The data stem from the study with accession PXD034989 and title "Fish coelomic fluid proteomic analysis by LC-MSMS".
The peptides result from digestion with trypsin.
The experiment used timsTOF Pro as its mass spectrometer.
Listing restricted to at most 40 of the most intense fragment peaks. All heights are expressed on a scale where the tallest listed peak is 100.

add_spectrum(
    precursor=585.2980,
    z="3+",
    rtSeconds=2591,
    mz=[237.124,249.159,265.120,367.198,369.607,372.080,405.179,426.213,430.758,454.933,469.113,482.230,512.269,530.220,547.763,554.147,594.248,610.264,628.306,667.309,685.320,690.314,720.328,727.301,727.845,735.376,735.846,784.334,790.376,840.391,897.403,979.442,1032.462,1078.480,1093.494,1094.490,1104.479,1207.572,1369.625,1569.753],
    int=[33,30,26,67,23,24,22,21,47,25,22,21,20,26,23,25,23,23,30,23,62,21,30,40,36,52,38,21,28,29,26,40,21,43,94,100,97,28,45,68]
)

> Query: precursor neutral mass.
1752.872 Da, obtained as 3 × (m/z − 1.00728).

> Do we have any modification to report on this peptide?
Modifications to report: none.

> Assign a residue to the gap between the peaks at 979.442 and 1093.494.
Gap of 114.052 observed, consistent with residue mass 114.043 for asparagine (N).

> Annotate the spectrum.
y3 (367.198), y4 (482.230), y11++ (685.320), y6 (735.376), y12++ (735.846), y8 (979.442), y9 (1093.494), y9 isotope (1094.490), y11 (1369.625), y13 (1569.753)

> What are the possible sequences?
LAVTYINEDRPDGYK (very strong)

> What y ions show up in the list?
y3, y4, y6, y8, y9, y11, y12 and y13.

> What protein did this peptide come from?
Si:ch211-262h13.5 (si:ch211-262h13.5, A0A8D0AD18, Sander lucioperca), residues 50 to 64.

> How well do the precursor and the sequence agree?
The m/z should be 585.2967 in theory, so the error is +2.2 ppm.

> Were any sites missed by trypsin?
None.